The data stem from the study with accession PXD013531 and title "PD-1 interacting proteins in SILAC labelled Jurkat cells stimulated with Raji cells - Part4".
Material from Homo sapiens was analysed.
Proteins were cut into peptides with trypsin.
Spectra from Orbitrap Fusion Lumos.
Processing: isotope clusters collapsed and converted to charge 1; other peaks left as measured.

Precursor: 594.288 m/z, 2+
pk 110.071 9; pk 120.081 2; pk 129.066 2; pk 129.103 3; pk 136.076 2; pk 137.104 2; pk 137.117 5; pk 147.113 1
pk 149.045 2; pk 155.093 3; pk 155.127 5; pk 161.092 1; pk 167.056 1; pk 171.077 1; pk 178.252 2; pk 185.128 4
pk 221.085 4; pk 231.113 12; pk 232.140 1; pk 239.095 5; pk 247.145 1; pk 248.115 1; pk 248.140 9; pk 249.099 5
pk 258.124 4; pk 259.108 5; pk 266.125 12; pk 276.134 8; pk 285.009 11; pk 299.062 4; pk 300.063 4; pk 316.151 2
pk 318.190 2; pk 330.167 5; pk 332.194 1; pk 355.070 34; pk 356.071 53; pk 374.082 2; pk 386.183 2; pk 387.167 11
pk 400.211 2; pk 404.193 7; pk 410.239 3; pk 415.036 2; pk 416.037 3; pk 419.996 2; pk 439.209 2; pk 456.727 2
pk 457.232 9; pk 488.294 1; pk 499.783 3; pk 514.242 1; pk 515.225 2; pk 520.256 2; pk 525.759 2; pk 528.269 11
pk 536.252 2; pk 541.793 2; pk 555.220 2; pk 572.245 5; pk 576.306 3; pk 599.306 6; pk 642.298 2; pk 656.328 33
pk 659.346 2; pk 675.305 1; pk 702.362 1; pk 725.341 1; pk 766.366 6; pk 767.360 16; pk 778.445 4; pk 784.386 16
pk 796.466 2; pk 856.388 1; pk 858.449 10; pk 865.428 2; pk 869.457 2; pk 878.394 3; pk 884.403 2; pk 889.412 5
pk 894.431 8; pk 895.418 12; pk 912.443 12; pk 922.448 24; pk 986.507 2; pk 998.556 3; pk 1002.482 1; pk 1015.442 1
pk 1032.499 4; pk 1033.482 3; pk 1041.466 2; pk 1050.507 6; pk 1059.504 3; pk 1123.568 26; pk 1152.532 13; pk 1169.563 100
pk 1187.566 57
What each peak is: precursor at 1187.57, y7 at 656.33, y8-NH3 at 767.36, y8 at 784.39, y9-NH3 at 895.42, y9 at 912.44, y5 at 528.27, b3-NH3 at 387.17, y4 at 457.23, a2 at 248.14, b2 at 276.13, b3 at 404.19, y6 at 599.31, b5-NH3 at 572.25, b2-NH3 at 259.11, y1-H2O at 137.12, y1 at 155.13, b2-H2O at 258.12, y10 at 1059.50, immonium F at 120.08, b3-H2O at 386.18, y3 at 400.21, b9-H2O at 884.40, y9++ at 456.73, b4-NH3 at 515.23, b6-H2O at 642.30, b4-H2O at 514.24, b10-H2O at 1015.44
Suggested sequence: QFQQGAAGNMK[Label:13C(6)15N(2)] (very strong)
PTMs: a heavy SILAC label on K11; Elemental formula: C43[13C]6H78N14[15N]2O16S; Monoisotopic mass: 1186.5644 Da; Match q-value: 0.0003; Source protein: Signal recognition particle subunit SRP54 (SRP54, P61011); Residues: 486-496; Species: Homo sapiens; Residues whose order the peaks leave open: N9-M10